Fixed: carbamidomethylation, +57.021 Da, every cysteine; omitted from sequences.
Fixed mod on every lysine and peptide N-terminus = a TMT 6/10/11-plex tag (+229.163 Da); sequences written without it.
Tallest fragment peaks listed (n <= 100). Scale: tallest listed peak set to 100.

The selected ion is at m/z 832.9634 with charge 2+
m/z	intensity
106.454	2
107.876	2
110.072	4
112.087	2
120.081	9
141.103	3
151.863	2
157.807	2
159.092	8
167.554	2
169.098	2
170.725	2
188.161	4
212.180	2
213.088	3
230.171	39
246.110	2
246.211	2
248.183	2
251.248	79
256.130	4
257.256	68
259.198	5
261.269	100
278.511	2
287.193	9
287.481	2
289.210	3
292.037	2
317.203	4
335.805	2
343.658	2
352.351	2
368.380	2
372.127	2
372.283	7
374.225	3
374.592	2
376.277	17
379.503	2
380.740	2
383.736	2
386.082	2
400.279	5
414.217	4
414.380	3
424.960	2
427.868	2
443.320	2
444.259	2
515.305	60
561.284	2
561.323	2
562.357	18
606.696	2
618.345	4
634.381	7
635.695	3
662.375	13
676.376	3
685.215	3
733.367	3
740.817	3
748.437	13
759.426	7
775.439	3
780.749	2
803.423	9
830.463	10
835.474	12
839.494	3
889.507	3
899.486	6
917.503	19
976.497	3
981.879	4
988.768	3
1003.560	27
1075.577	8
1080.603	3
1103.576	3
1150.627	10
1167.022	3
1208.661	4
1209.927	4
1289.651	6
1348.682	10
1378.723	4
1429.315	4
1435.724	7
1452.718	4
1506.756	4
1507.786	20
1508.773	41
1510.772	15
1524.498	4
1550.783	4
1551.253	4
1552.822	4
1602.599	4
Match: GLDFPASWWK
Confidence: confident
Modifications: only the fixed ones
Chemical formula: C76[13C]8H119N15[15N]2O18
Share of listed intensity explained: 38%
Bonds covered: 9 of 9
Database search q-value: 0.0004
Protein: EF-hand domain-containing protein (MGAL_10B051891, A0A8B6DN95)
Protein positions: 314-323
Order taken from the database: none
Peak assignments: 120.081 = F immonium, 159.092 = W immonium, 230.171 = whole tag, 256.130 = internal-PAS, 259.198 = a1, 287.193 = b1, 372.283 = a2, 376.277 = y1, 400.279 = b2, 515.305 = b3, 562.357 = y2, 634.381 = a4, 662.375 = b4, 748.437 = y3, 759.426 = b5, 830.463 = b6, 835.474 = y4, 889.507 = a7, 899.486 = b7-H2O, 917.503 = b7, 1003.560 = y6, 1075.577 = a8, 1103.576 = b8, 1150.627 = y7, 1289.651 = b9

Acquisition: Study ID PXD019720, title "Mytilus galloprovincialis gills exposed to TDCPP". organism=Mytilus galloprovincialis. Experimental condition: run type: fraction series; material: gills; mixed conditions: control, solvent control (acetone) and TDCPP 10 µg/L at 7 and 28 days; extract: high pH reversed-phase peptide fraction; fraction: fraction 8. The proteins underwent trypsin digestion. Mass spectrometer used: LTQ Orbitrap Elite.